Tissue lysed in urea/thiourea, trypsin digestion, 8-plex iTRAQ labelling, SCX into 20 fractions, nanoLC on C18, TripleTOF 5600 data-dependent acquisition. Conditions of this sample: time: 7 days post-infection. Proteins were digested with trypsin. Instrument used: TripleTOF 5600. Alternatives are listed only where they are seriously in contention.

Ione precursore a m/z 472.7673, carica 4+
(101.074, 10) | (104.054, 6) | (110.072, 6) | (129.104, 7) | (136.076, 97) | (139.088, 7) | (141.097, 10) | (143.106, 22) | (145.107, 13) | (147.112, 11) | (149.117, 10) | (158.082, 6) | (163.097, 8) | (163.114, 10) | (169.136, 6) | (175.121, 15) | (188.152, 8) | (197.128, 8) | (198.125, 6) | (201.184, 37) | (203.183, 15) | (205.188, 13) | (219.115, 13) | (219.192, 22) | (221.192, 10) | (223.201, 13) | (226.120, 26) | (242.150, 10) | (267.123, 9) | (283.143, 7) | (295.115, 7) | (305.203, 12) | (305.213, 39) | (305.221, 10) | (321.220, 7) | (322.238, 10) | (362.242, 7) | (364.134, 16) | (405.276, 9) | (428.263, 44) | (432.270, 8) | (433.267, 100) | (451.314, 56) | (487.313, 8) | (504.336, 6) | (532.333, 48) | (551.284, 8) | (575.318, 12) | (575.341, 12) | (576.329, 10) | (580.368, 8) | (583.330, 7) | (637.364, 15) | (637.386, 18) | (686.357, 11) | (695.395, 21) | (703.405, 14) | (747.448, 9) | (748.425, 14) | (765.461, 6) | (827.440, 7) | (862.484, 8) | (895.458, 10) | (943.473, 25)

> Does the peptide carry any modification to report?
Yes, this peptide has an iTRAQ 8-plex tag on the N-terminus and an iTRAQ 8-plex tag on K11.

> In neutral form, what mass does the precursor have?
By the relation M = (m/z − 1.00728) × 4, M is 1887.040 Da.

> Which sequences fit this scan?
(itraq8)-QVYMSLPQGEK(itraq8) (prob. 0.90)

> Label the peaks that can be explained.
[(136.076, "imm. Y"), (405.276, "a1"), (433.267, "b1"), (451.314, "y1"), (504.336, "a2"), (532.333, "b2"), (695.395, "b3"), (862.484, "y5"), (895.458, "b5-H2O")]

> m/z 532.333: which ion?
m/z 532.333: b2, the first 2 residues (QV), charge 1+.

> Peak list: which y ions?
y1 and y5.

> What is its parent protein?
Glutamine synthetase (GLUL, A0ABI7WDJ3), residues 148 to 158.